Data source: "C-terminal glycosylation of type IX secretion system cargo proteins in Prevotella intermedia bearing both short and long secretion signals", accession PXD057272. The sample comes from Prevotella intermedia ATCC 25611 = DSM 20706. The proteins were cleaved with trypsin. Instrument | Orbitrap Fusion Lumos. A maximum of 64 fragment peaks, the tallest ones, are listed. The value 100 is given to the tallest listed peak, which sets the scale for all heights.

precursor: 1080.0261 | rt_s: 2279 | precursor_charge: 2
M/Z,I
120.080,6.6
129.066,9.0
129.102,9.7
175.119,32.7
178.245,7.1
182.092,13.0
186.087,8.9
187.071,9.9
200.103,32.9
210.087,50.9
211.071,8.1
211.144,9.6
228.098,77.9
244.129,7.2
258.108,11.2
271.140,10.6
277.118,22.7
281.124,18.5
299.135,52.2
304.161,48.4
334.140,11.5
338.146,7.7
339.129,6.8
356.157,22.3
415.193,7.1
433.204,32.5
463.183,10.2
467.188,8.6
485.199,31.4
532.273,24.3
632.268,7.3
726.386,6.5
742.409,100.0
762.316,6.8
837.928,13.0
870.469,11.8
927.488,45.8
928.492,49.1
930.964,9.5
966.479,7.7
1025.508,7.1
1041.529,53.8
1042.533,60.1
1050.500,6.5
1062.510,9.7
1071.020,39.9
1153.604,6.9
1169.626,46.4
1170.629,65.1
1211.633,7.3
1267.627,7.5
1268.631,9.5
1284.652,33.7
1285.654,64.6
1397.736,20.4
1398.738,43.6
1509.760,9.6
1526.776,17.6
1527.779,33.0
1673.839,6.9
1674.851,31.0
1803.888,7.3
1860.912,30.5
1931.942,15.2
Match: no peptide assigned